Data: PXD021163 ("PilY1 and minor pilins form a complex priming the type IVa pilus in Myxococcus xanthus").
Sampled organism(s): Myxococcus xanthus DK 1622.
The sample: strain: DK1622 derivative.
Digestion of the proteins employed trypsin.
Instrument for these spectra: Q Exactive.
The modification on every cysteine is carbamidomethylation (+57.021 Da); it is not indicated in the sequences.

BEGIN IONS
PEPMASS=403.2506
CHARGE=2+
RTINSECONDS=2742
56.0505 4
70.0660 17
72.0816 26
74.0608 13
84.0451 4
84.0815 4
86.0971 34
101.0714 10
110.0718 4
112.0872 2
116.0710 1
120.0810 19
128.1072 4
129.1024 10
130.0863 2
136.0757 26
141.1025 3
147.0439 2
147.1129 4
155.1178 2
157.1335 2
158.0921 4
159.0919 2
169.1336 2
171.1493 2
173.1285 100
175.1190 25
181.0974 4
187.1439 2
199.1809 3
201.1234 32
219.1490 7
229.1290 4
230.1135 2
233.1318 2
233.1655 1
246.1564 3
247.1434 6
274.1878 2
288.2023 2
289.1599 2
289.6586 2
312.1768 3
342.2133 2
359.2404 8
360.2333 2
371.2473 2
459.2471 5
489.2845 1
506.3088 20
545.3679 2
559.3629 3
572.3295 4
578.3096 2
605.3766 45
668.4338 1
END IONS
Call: TVVFLAR 0.99
PTMs: none
Precursor mass error: +1.1 ppm
Cleavages seen: 5 of 6
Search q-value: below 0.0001
Protein: Oxidoreductase, short chain dehydrogenase/reductase family (MXAN_6879, Q1CX79)
Residues: 218-224
Species: Myxococcus xanthus
Order not fixed by the main ion series: T1-V2
Fragment assignments:
173.13 → a2
605.38 → y5
86.10 → L/I immonium
201.12 → b2
72.08 → V immonium
175.12 → y1
506.31 → y4
120.08 → F immonium
74.06 → a1
359.24 → y3
219.15 → int. VF-CO
247.14 → int. VF
158.09 → y1-NH3
229.13 → y2-NH3
246.16 → y2
342.21 → y3-NH3
112.09 → R-NH3 immonium
489.28 → y4-NH3